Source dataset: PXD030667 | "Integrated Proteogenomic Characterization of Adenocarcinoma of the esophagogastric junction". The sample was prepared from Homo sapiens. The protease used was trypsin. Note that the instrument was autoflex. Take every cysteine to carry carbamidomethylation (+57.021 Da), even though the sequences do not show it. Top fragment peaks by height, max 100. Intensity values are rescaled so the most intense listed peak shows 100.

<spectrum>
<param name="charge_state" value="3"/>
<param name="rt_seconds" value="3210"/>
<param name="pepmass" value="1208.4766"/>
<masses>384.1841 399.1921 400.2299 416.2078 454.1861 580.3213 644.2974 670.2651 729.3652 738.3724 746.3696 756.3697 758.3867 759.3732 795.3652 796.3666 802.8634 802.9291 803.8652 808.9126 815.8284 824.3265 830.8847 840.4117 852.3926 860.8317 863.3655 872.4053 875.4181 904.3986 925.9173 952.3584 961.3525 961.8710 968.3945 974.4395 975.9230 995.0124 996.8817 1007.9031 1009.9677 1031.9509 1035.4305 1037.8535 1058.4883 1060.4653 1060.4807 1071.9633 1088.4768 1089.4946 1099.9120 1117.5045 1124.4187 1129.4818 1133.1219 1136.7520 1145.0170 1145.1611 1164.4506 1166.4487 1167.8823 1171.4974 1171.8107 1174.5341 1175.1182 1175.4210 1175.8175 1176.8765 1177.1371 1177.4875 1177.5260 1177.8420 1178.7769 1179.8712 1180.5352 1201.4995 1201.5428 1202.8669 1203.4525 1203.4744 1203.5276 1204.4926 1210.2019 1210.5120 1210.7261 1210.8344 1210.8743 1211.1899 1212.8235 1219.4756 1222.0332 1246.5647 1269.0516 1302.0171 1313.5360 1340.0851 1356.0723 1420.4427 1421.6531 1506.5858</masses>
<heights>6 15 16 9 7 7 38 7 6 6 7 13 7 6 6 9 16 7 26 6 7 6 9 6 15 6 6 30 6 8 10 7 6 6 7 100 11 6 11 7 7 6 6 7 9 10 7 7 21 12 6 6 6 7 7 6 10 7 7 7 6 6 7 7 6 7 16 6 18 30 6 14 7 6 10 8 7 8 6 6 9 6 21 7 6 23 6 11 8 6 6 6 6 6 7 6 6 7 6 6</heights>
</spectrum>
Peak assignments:
m/z 400.23: y3
m/z 644.30: y5
m/z 872.41: y7
m/z 1201.54: y10
m/z 802.86: y14^2
m/z 852.39: y15^2
m/z 925.92: y16^2
m/z 974.44: y17^2
m/z 1088.48: y20^2
m/z 1145.02: y21^2
m/z 1180.54: y22^2
m/z 399.19: b4
m/z 1506.59: y28-H3PO4^2
m/z 1175.82: p-H3PO4^3
Ranking:
  AAQQDS[+79.9663]DS[+79.9663]DGEALGGNPM[+15.9949]VAGFQDDVDLEDQPR 90%
Modifications: phosphorylation on S6, phosphorylation on S8 and oxidation on M18
Mass error: -0.0 ppm
Share of listed intensity explained: 31%
Backbone bonds with an ion: 12 of 32
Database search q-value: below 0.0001
From protein: Rab-like protein 6 (RABL6, Q3YEC7)
Location: 420-452
Observed mass: 3622.408 Da